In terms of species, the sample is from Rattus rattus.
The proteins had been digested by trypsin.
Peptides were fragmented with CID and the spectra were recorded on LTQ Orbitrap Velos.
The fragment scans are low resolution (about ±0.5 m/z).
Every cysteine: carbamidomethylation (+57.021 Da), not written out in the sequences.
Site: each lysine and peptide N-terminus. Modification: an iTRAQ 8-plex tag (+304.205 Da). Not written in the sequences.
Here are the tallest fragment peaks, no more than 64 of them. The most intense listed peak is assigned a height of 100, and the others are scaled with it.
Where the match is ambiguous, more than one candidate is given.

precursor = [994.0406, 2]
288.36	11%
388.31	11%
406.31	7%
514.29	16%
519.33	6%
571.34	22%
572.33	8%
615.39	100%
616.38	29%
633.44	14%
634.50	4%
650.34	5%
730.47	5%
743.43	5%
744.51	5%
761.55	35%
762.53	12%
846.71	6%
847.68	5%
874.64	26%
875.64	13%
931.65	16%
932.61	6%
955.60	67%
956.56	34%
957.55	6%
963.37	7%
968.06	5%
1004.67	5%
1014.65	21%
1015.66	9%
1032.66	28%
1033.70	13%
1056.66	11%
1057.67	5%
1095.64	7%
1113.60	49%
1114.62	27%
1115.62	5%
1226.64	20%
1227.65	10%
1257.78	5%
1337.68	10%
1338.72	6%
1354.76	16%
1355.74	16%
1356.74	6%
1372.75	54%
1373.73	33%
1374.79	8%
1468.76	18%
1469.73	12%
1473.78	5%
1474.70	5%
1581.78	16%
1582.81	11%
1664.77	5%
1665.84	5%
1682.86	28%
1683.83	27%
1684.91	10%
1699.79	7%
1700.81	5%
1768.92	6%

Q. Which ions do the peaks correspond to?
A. y2 288.36, y4 514.29, y5 615.39, y6 730.47, y8 955.60, y9 1056.66, y10 1113.60, y11 1226.64, y12 1354.76, y13 1468.76, y14 1581.78, b1 406.31, b2 519.33, b3 633.44, b4 761.55, b5 874.64, b6 931.65, b7 1032.66, b9 1257.78, b10 1372.75, b11 1473.78, b13 1699.79, y10-18 1095.64, y12-17 1337.68, b4-18 743.43, b7-18 1014.65, b10-17 1355.74, b13-17 1682.86, a5 846.71, a7 1004.67, b3 isotope 634.50, b4 isotope 762.53, b5 isotope 875.64, b6 isotope 932.61, y8 isotope 956.56, b7 isotope 1033.70, y9 isotope 1057.67, y10 isotope 1114.62, y11 isotope 1227.65, y12-17 isotope 1338.72, b10-17 isotope 1356.74, b10 isotope 1373.73, y13 isotope 1469.73, b11 isotope 1474.70, y14 isotope 1582.81, b13-17 isotope 1683.83, b13 isotope 1700.81

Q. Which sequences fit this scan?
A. TLNQLGTPQDTPELR (near certain, 99%)

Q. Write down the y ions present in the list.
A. y2, y4, y5, y6, y8, y9, y10, y11, y12, y13 and y14.